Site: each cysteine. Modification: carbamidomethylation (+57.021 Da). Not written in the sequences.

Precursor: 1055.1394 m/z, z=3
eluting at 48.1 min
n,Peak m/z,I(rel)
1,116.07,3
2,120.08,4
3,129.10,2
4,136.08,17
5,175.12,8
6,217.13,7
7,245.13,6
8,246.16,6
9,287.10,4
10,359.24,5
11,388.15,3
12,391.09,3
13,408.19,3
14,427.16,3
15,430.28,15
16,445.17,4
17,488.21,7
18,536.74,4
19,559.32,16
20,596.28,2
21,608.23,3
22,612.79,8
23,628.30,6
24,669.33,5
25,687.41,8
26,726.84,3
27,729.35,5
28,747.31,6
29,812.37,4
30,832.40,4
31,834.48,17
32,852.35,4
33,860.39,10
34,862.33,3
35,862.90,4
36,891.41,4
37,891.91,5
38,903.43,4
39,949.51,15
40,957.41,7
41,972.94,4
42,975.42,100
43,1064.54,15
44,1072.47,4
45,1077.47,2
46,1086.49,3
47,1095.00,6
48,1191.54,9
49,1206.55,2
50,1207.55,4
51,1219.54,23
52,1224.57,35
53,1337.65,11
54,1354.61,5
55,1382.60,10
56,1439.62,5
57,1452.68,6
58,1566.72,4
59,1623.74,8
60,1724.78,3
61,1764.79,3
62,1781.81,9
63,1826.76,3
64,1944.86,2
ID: IDRNETMDPFYGTGNDICDDFKEALAR (99%)
Modified residues: only the fixed ones
Theoretical neutral mass: 3162.4023 Da
Matched intensity: 93%
Backbone bonds with an ion: 22 of 26
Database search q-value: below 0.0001
Residues whose order the peaks leave open: I1-E5
Matched peaks:
- immonium F, 120.08
- immonium Y, 136.08
- y1, 175.12
- internal PF-CO, 217.13
- internal PF, 245.13
- y2, 246.16
- internal GND, 287.10
- y3, 359.24
- internal TGND, 388.15
- internal CDD, 391.09
- internal PFY, 408.19
- y4, 430.28
- b8^2, 488.21
- b9^2, 536.74
- y5, 559.32
- y10^2, 612.79
- b5, 628.30
- y11^2, 669.33
- y6, 687.41
- y12^2, 726.84
- b6, 729.35
- y14^2, 812.37
- a7, 832.40
- y7, 834.48
- b7, 860.39
- y15^2, 862.90
- y16^2, 891.41
- y16^2 iso1, 891.91
- y8, 949.51
- b8-H2O, 957.41
- y17^2, 972.94
- b8, 975.42
- y9, 1064.54
- b9, 1072.47
- y19-NH3^2, 1086.49
- y19^2, 1095.00
- a10, 1191.54
- y10-H2O, 1206.55
- y10-NH3, 1207.55
- b10, 1219.54
- y10, 1224.57
- y11, 1337.65
- a11, 1354.61
- b11, 1382.60
- b12, 1439.62
- y12, 1452.68
- y13, 1566.72
- y14, 1623.74
- y15, 1724.78
- y16-NH3, 1764.79
- y16, 1781.81
- b16, 1826.76
- y17, 1944.86

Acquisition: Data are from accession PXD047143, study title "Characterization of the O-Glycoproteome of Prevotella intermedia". Species: Prevotella intermedia ATCC 25611 = DSM 20706. The sample: strain: ATCC 25611. Proteolytic enzyme: trypsin. MS/MS acquired on Orbitrap Fusion Lumos.